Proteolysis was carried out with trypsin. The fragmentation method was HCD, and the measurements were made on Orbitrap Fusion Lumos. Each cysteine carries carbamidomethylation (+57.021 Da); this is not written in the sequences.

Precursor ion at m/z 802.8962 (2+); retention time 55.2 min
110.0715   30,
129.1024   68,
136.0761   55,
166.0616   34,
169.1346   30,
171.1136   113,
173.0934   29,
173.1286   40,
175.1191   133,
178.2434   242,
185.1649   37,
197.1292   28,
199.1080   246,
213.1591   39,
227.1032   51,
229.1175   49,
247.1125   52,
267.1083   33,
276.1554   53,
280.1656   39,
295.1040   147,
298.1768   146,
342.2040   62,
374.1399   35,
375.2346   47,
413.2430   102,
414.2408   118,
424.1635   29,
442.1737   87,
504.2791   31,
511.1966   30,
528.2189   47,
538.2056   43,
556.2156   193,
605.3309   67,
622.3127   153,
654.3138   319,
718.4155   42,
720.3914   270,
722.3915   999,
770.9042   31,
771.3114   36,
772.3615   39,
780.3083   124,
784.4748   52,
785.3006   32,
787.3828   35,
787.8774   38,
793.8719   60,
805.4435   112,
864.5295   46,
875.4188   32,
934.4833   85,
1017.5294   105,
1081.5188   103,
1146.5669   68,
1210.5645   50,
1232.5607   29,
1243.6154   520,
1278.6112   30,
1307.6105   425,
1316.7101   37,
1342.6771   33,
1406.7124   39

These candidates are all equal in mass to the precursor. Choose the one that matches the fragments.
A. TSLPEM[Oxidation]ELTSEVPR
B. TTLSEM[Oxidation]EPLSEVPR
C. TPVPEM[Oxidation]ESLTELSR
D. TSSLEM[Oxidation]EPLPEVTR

Choose C, TPVPEM[Oxidation]ESLTELSR. Matched ions (b and y): 1 for A, 1 for B, 13 for C and 3 for D.

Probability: 0.99
Identified fragments: y11-CH4SO = 1243.62; y11 = 1307.61; y11++ = 654.31; b2 = 199.11; y11-CH4SO++ = 622.31; b3 = 298.18; y1 = 175.12; a2 = 171.11; y7 = 805.44; y9-CH4SO = 1017.53; y9 = 1081.52; y8 = 934.48; y10-CH4SO = 1146.57; y5 = 605.33; y10 = 1210.56; y3 = 375.23; y6 = 718.42; b3-H2O = 280.17; internal PEM[Oxidation] = 374.14; y4 = 504.28